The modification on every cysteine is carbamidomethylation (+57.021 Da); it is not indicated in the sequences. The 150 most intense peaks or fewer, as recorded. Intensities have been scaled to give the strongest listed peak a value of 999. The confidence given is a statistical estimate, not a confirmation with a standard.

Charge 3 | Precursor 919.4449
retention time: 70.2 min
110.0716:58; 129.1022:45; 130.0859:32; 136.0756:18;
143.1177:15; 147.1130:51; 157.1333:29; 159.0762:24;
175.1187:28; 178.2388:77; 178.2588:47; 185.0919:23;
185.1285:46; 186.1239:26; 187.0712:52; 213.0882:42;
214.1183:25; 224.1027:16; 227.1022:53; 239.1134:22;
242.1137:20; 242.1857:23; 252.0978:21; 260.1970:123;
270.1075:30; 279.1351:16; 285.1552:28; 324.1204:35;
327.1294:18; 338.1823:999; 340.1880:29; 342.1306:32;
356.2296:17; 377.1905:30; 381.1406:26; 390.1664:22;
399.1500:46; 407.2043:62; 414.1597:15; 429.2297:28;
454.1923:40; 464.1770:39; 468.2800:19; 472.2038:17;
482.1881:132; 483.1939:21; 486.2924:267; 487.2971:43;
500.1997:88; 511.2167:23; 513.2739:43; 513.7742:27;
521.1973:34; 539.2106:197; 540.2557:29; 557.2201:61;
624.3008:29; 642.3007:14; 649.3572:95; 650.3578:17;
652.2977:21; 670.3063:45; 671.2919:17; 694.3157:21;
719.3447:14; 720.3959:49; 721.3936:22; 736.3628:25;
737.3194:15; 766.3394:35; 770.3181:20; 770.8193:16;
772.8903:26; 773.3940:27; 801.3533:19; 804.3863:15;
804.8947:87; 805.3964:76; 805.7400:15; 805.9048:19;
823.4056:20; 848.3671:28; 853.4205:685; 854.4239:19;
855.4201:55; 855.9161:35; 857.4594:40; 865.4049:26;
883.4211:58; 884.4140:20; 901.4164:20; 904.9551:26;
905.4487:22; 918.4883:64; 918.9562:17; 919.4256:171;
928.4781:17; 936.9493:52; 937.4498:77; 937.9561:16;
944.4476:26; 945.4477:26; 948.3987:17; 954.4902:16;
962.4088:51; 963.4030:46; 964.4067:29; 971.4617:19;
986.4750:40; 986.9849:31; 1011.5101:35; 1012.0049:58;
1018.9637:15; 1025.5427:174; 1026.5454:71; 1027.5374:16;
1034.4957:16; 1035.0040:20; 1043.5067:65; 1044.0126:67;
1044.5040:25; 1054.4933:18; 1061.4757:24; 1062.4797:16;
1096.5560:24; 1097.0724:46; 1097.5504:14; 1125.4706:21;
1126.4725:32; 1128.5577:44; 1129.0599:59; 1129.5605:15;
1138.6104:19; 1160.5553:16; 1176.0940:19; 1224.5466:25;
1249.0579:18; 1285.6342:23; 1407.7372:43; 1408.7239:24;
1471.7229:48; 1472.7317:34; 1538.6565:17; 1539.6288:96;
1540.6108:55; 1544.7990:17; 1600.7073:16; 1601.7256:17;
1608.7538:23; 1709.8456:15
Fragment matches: 147.1130 = y1 +K; 260.1970 = y2 +L; 486.2924 = y4 +PE; 649.3572 = y5 +Y; 720.3959 = y6 +A; 857.4594 = y7 +H; 429.2297 = y7²⁺; 928.4781 = y8 +A; 1025.5427 = y9 +P; 513.2739 = y9²⁺; 1138.6104 = y10 +L; 1018.9637 = b19²⁺; 1054.4933 = b20²⁺ +A; 129.1022 = y1-H2O; 130.0859 = y1-NH3; 242.1857 = y2-H2O; 468.2800 = y4-H2O; 213.0882 = b2-NH3; 342.1306 = b3-NH3; 399.1500 = b4-NH3; 500.1997 = b5-NH3; 557.2201 = b6-NH3; 670.3063 = b7-NH3; 883.4211 = b9-NH3; 642.3007 = b12-H2O²⁺; 1600.7073 = b15-H2O; 801.3533 = b15-NH3²⁺; 285.1552 = internal-GIN; 340.1880 = internal-PEL; 377.1905 = internal-PAHA; 390.1664 = internal-YPE; 540.2557 = internal-PAHAY; 110.0716 = imm H; 136.0756 = imm Y; 487.2971 = y4 iso1; 513.7742 = y9²⁺ iso1; 650.3578 = y5 iso1; 721.3936 = y6 iso1; 1026.5454 = y9 iso1
Best candidate: QTEGTGINVYTHGEMLPAHAYPELK
ID confidence: 90%
Formula: C122H186N32O39S
Theoretical neutral mass: 2755.3276 Da
Intensity explained: 26%
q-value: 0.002
Residues whose order the peaks leave open: Q1-M15, P22-E23

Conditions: The biological material was derived from Moorella thermoacetica ATCC 39073. Sample details: strain: ATCC 39073. Protease used: trypsin. Instrument: Orbitrap Fusion Lumos (fragmentation by HCD).